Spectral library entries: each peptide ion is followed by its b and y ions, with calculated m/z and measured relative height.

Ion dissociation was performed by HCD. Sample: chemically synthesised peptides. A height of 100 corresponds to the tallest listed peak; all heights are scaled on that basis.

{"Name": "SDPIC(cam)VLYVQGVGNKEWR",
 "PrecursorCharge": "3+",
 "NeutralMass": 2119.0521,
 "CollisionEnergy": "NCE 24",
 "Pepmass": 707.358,
 "peakList": [[175.119,1,"y1"],[203.066,17,"b2"],[300.119,15,"b3"],[361.198,7,"y2"],[395.204,1,"y6^2+"],[413.203,9,"b4"],[537.278,3,"y9^2+"],[573.234,5,"b5"],[586.812,5,"y10^2+"],[668.344,16,"y11^2+"],[672.302,6,"b6"],[724.886,31,"y12^2+"],[774.420,31,"y13^2+"],[789.400,4,"y6"],[854.435,100,"y14^2+"],[910.977,19,"y15^2+"],[945.490,5,"y8"],[959.504,66,"y16^2+"],[1073.549,2,"y9"]]}

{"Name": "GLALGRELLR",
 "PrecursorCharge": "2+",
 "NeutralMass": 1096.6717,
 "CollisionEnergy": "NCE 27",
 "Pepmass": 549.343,
 "peakList": [[171.113,31,"b2"],[175.119,100,"y1"],[242.150,42,"b3"],[288.203,6,"y2"],[343.719,5,"y5^2+"],[355.234,8,"b4"],[401.287,31,"y3"],[428.772,9,"y7^2+"],[464.290,13,"y8^2+"],[530.330,14,"y4"],[568.357,9,"b6"],[697.399,23,"b7"],[810.483,13,"b8"],[923.567,73,"b9"]]}

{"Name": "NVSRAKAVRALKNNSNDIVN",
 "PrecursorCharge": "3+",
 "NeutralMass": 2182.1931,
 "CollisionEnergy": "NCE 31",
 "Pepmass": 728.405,
 "peakList": [[133.061,42,"y1"],[214.119,4,"b2"],[232.129,39,"y2"],[491.799,5,"b9^2+"],[527.317,2,"b10^2+"],[583.859,20,"b11^2+"],[647.907,12,"b12^2+"],[704.928,10,"b13^2+"],[761.950,9,"b14^2+"],[805.466,11,"b15^2+"],[862.487,15,"b16^2+"],[920.001,100,"b17^2+"],[976.543,66,"b18^2+"],[1026.077,15,"b19^2+"]]}

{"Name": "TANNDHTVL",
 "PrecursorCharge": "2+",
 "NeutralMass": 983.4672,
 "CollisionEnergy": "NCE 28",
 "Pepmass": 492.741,
 "peakList": [[132.102,40,"y1"],[173.092,66,"b2"],[231.170,8,"y2"],[377.659,30,"b7^2+"],[406.698,4,"y7^2+"],[427.194,8,"b8^2+"],[442.217,4,"y8^2+"],[469.277,7,"y4"],[584.304,5,"y5"],[698.347,16,"y6"],[754.311,19,"b7"],[812.390,100,"y7"],[853.380,22,"b8"],[883.427,22,"y8"]]}

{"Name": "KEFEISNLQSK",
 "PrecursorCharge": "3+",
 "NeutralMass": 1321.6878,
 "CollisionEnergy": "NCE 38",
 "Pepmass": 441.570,
 "peakList": [[147.113,36,"y1"],[234.145,100,"y2"],[238.147,2,"y4^2+"],[258.145,59,"b2"],[362.203,47,"y3"],[367.690,1,"b6^2+"],[405.213,49,"b3"],[475.287,53,"y4"],[534.256,82,"b4"],[589.330,41,"y5"],[647.340,18,"b5"],[676.362,54,"y6"],[734.372,1,"b6"],[789.446,3,"y7"],[848.415,4,"b7"]]}

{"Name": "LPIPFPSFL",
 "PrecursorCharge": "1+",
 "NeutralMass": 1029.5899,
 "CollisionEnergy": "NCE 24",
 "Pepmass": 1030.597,
 "peakList": [[211.144,3,"b2"],[324.228,2,"b3"],[421.281,2,"b4"],[463.255,23,"y4"],[568.349,25,"b5"],[707.376,100,"y6"],[752.434,4,"b7"],[820.460,15,"y7"],[917.513,8,"y8"]]}

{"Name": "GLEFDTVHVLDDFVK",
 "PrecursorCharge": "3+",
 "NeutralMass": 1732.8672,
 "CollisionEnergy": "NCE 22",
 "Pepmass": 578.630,
 "peakList": [[147.113,2,"y1"],[171.113,29,"b2"],[300.155,7,"b3"],[393.250,2,"y3"],[447.224,1,"b4"],[486.761,3,"y8^2+"],[508.277,2,"y4"],[536.295,3,"y9^2+"],[556.293,1,"b10^2+"],[586.819,6,"y10^2+"],[623.304,2,"y5"],[644.333,17,"y11^2+"],[717.867,53,"y12^2+"],[736.388,2,"y6"],[782.388,100,"y13^2+"],[835.456,1,"y7"],[972.515,2,"y8"]]}

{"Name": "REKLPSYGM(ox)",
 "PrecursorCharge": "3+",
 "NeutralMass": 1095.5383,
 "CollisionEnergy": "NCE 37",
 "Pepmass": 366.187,
 "peakList": [[166.053,23,"y1"],[223.075,11,"y2"],[264.169,25,"b4^2+"],[286.151,31,"b2"],[356.211,5,"b6^2+"],[386.138,1,"y3"],[414.246,100,"b3"],[437.743,1,"b7^2+"],[527.330,12,"b4"]]}

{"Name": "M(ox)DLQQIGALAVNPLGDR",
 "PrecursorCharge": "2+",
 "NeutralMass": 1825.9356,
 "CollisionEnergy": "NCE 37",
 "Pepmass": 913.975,
 "peakList": [[175.119,37,"y1"],[263.070,67,"b2"],[290.146,3,"y2"],[347.167,11,"y3"],[376.154,72,"b3"],[460.251,4,"y4"],[504.212,21,"b4"],[557.304,40,"y5"],[632.271,12,"b5"],[671.347,28,"y6"],[745.355,3,"b6"],[770.416,17,"y7"],[802.376,1,"b7"],[841.453,32,"y8"],[873.413,1,"b8"],[954.537,22,"y9"],[986.498,1,"b9"],[1025.574,14,"y10"],[1057.535,1,"b10"],[1082.595,100,"y11"],[1195.679,36,"y12"],[1323.738,18,"y13"],[1451.797,8,"y14"],[1564.881,1,"y15"]]}